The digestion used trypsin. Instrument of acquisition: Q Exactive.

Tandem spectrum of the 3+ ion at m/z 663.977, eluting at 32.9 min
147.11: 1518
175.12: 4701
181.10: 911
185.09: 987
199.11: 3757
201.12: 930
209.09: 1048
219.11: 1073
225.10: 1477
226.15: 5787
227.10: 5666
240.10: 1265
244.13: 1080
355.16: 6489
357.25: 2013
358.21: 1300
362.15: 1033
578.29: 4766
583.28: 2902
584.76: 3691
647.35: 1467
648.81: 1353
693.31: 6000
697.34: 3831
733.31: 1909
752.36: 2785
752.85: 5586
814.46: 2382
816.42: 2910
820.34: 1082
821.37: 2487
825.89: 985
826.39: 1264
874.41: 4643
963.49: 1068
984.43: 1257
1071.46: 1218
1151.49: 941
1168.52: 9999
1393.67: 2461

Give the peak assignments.
175.12 -> y1+; 578.29 -> y5+; 693.31 -> y6+; 821.37 -> y7+; 984.43 -> y8+; 1071.46 -> y9+; 1168.52 -> y10+; 584.76 -> y10++; 648.81 -> y11++; 1393.67 -> y12+; 697.34 -> y12++; 825.89 -> y14++; 874.41 -> y15++; 583.28 -> y15+++; 1151.49 -> y10-NH3+; 752.36 -> y13-H2O++; 752.85 -> y13-NH3++; 185.09 -> int PS; 199.11 -> int EP-CO; 209.09 -> int EP-H2O; 226.15 -> int PK; 227.10 -> int EP; 355.16 -> int PEQ; 826.39 -> y14++ isotope

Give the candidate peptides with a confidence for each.
[Acetyl]-AEPEQPKPSYQDSNTTR
Estimated confidence: almost certain, 99%
Alternative assignments: nothing close